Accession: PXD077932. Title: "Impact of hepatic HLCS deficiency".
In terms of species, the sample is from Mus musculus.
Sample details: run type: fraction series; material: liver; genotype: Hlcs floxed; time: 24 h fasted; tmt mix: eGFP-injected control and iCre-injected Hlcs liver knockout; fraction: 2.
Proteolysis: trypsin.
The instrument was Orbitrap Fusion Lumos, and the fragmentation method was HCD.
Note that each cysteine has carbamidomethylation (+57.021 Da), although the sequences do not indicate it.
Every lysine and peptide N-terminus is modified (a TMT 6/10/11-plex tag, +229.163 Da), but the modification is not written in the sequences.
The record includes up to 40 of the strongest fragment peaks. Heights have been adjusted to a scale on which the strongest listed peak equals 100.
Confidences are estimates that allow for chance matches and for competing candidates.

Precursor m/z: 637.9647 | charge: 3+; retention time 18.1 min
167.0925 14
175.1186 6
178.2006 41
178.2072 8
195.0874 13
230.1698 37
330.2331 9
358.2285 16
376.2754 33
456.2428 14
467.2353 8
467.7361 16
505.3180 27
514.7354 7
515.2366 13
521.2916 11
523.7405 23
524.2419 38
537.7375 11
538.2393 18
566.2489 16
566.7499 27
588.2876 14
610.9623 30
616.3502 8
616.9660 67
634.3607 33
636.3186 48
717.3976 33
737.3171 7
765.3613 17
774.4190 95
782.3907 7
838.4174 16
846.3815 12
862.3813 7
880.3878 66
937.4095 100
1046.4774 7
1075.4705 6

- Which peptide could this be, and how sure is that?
  #1 QYDEDGHGM[+15.9949]EEK | 99%

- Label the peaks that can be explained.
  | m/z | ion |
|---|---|
| 376.28 | y1 |
| 505.32 | y2 |
| 634.36 | y3 |
| 838.42 | y5 |
| 358.23 | b1 |
| 521.29 | b2 |
| 636.32 | b3 |
| 765.36 | b4 |
| 880.39 | b5 |
| 937.41 | b6 |
| 537.74 | b7++ |
| 566.25 | b8++ |
| 616.35 | y3-H2O |
| 717.40 | y4-CH4SO |
| 774.42 | y5-CH4SO |
| 862.38 | b5-H2O |
| 330.23 | a1 |
| 167.09 | int GH-CO |
| 195.09 | int GH |
| 230.17 | whole tag |

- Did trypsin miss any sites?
  No site was missed.

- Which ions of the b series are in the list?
  b1, b2, b3, b4, b5, b6, b7 and b8.

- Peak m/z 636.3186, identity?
  You are looking at b3 at m/z 636.3186, which corresponds to the first 3 residues (QYD), charge 1+.

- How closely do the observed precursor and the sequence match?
  We calculate m/z 637.9647, so the error is 0.0 ppm.